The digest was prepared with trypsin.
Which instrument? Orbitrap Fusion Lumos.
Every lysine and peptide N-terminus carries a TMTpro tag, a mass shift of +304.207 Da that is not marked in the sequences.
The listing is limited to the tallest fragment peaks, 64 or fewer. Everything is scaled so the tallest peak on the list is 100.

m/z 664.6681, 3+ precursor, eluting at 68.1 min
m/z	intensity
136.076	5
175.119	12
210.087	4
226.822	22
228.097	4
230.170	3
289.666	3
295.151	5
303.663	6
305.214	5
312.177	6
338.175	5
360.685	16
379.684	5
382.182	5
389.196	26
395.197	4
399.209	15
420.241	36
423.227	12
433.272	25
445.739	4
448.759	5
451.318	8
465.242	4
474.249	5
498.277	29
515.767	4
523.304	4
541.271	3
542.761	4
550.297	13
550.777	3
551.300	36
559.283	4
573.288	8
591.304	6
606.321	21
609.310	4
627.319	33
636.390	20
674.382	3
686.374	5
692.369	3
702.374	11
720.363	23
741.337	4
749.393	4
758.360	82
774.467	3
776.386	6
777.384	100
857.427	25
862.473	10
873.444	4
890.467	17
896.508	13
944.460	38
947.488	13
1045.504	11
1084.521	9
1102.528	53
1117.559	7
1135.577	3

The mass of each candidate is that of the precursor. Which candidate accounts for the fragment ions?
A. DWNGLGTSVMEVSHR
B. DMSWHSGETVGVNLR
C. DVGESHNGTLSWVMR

(A)

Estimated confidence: near certain, 99%
Ions assigned:
777.384	b4
758.360	y6
1102.528	y10
944.460	y8
420.241	b1
627.319	y5
498.277	y4
857.427	y7
720.363	b3
606.321	b2
890.467	b5
399.209	y3
947.488	b6
175.119	y1
1045.504	y9
862.473	a5
1084.521	y10-H2O
1117.559	b8-H2O
312.177	y2
382.182	y3-NH3
379.684	y6++
305.214	whole tag
295.151	y2-NH3
741.337	y6-NH3
873.444	b5-NH3
542.761	y10-H2O++
609.310	y5-H2O
749.393	a4
1135.577	b8
692.369	a3